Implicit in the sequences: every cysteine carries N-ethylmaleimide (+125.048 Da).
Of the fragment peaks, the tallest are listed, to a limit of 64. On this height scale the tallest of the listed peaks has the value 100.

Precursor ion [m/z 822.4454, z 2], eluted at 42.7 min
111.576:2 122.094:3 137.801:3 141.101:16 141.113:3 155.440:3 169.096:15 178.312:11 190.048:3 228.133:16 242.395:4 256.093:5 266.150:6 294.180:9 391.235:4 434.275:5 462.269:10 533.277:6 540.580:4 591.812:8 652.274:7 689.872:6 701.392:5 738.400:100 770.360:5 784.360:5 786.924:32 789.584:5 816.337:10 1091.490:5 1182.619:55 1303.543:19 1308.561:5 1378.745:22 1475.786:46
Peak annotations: 701.392 -> y7 | 1182.619 -> y12 | 591.812 -> y12++ | 1378.745 -> y14 +PV | 689.872 -> y14++ | 1475.786 -> y15 +P | 738.400 -> y15++ | 786.924 -> y16++ +P | 169.096 -> b2 +AP | 266.150 -> b3 +P | 462.269 -> b5 +PV | 141.101 -> a2 | 434.275 -> a5 | 294.180 -> internal-PPV | 391.235 -> internal-PPPV
Top candidate: APPPVPQQGAPASLSAR (prob. 0.90)
Modifications: none | Molecular formula: C72H118N22O22 | Calculated monoisotopic mass: 1642.8791 Da | Error: -1.7 ppm | Bond coverage: 5 of 16 | Measured neutral mass: 1642.876 Da

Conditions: Organisms in this study: Yarrowia lipolytica and Rhodotorula toruloides. Sample conditions: strain: IFO0880; material: cells; method: label-free data-dependent acquisition, Orbitrap Fusion Lumos. Cleaved with trypsin. Dissociation method: HCD.